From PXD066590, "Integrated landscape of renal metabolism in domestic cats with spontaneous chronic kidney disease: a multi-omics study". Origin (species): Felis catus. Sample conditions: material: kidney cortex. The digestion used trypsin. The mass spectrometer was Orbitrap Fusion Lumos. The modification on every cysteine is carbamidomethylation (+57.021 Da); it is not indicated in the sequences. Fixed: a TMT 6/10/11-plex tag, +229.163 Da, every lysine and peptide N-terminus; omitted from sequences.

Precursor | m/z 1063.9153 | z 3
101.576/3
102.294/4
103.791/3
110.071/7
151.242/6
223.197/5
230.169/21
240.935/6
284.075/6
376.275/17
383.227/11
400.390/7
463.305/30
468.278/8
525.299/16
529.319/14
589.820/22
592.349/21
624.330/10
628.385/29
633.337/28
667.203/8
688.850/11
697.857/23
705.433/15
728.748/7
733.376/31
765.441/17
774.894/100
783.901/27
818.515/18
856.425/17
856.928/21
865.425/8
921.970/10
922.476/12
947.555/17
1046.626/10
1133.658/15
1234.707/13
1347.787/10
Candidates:
#1 EAVVHGLNESEATYLITSVELLESK	0.99
PTMs: only the fixed ones
Mass error: +0.6 ppm
Share of listed intensity explained: 92%
Backbone bonds with an ion: 21 of 24
Measured neutral mass: 3188.724 Da
Residues the ladder does not order: E1-V3, G6-L7
Assignments: y_1 (376.275), y_2 (463.305), y_3 (592.349), y_4 (705.433), y_5 (818.515), y_6 (947.555), y_7 (1046.626), y_8 (1133.658), y_9 (1234.707), y_10 (1347.787), b_3 (529.319), b_4 (628.385), b_5 (765.441), b_5++ (383.227), b_7++ (468.278), b_8++ (525.299), b_9++ (589.820), b_10++ (633.337), b_11++ (697.857), b_12++ (733.376), b_13++ (783.901), b_14++ (865.425), b_15++ (921.970), b_10-H2O++ (624.330), b_11-H2O++ (688.850), b_13-H2O++ (774.894), b_14-H2O++ (856.425), immonium H (110.071), whole tag (230.169), b_14-H2O++ iso1 (856.928), b_15++ iso1 (922.476)